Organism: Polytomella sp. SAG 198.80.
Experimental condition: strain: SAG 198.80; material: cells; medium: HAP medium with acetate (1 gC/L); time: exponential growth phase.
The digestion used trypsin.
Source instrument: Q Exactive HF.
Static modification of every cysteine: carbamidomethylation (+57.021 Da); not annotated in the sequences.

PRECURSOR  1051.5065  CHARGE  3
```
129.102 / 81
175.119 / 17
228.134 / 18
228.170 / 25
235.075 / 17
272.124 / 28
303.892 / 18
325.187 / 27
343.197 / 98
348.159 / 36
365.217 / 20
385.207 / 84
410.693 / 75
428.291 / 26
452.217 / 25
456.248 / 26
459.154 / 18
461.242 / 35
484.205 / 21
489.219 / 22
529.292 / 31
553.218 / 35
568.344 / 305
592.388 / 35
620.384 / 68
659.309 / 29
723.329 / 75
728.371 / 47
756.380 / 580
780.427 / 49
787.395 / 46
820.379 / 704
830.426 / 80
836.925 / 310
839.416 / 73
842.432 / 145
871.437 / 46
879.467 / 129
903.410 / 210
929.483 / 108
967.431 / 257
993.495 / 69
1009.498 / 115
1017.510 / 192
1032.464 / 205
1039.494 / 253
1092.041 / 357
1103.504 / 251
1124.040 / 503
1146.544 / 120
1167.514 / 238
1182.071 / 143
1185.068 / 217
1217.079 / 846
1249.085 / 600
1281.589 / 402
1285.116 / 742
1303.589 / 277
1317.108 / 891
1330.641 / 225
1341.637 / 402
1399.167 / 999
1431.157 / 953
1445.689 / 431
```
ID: VKDIAEADFGRLELDLAEAEM(ox)PGLM(ox)ACR - 0.90
PTMs: oxidation on M21 and oxidation on M25; Elemental formula: C133H218N36O46S3; Calculated mass: 3151.4988 Da; Error: -0.4 ppm; Cleavages seen: 11 of 27; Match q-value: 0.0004
Fragment annotation:
```
129.102 / 81 unassigned
175.119 / 17 y1
228.134 / 18 unassigned
228.170 / 25 b2
235.075 / 17 unassigned
272.124 / 28 unassigned
303.892 / 18 unassigned
325.187 / 27 b3-18
343.197 / 98 b3
348.159 / 36 unassigned
365.217 / 20 unassigned
385.207 / 84 unassigned
410.693 / 75 y7(2+)
428.291 / 26 unassigned
452.217 / 25 unassigned
456.248 / 26 unassigned
459.154 / 18 unassigned
461.242 / 35 unassigned
484.205 / 21 y8(2+)
489.219 / 22 unassigned
529.292 / 31 unassigned
553.218 / 35 y4
568.344 / 305 unassigned
592.388 / 35 unassigned
620.384 / 68 unassigned
659.309 / 29 unassigned
723.329 / 75 y6
728.371 / 47 unassigned
756.380 / 580 y7-64
780.427 / 49 unassigned
787.395 / 46 unassigned
820.379 / 704 y7
830.426 / 80 unassigned
836.925 / 310 b15(2+)
839.416 / 73 unassigned
842.432 / 145 b8
871.437 / 46 unassigned
879.467 / 129 unassigned
903.410 / 210 unassigned
929.483 / 108 unassigned
967.431 / 257 y8
993.495 / 69 b18(2+)
1009.498 / 115 unassigned
1017.510 / 192 unassigned
1032.464 / 205 y9-64
1039.494 / 253 unassigned
1092.041 / 357 unassigned
1103.504 / 251 unassigned
1124.040 / 503 unassigned
1146.544 / 120 unassigned
1167.514 / 238 y10
1182.071 / 143 unassigned
1185.068 / 217 unassigned
1217.079 / 846 y22-64(2+)
1249.085 / 600 y22(2+)
1281.589 / 402 unassigned
1285.116 / 742 unassigned
1303.589 / 277 unassigned
1317.108 / 891 unassigned
1330.641 / 225 unassigned
1341.637 / 402 unassigned
1399.167 / 999 unassigned
1431.157 / 953 unassigned
1445.689 / 431 unassigned
```